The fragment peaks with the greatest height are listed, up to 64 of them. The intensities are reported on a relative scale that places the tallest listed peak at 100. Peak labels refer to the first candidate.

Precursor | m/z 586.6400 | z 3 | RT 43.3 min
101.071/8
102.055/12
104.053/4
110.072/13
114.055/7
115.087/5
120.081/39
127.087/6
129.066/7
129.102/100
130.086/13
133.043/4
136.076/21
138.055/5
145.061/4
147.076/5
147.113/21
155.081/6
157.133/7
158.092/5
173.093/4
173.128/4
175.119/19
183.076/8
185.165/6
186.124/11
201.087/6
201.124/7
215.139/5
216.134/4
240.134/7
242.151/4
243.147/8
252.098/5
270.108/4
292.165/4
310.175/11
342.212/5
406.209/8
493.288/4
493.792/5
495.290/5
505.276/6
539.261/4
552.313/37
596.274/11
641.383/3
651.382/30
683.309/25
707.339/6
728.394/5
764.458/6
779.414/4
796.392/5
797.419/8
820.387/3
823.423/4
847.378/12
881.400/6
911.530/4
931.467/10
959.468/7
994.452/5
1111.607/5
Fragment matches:
y1-H2O	129.10
immonium F	120.08
y5	552.31
y6	651.38
y1	147.11
immonium Y	136.08
y1-NH3	130.09
immonium E	102.06
b9	847.38
y2	310.18
internal GGKY	406.21
b2-H2O	183.08
internal GGK	243.15
b1	114.06
y7	764.46
b2	201.09
y4	495.29
b10	994.45
internal VGGK	342.21
y2-NH3^2	147.08
y10	1111.61
b3-H2O	270.11
y15^2	779.41
y2-H2O	292.17
y8	911.53
a2	173.09
Best candidate: [+42.0106]-ASSSGSKAEFIVGGKYK (prob. 99%)
Mods: acetylation on the N-terminus | Error: -0.8 ppm | Matched intensity: 60% | Source protein: Casein kinase I isoform alpha (CSNK1A1, P48729) | Protein positions: 2-18 | Protein's organism: Homo sapiens | Measured neutral mass: 1756.898 Da

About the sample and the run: Species of origin: Homo sapiens. The sample: material: primary fibroblasts; treatment: untreated control; extract: nuclear protein fraction; method: LC-MS/MS Q Exactive, data-dependent, label-free. enzyme=trypsin. Fragmentation: HCD.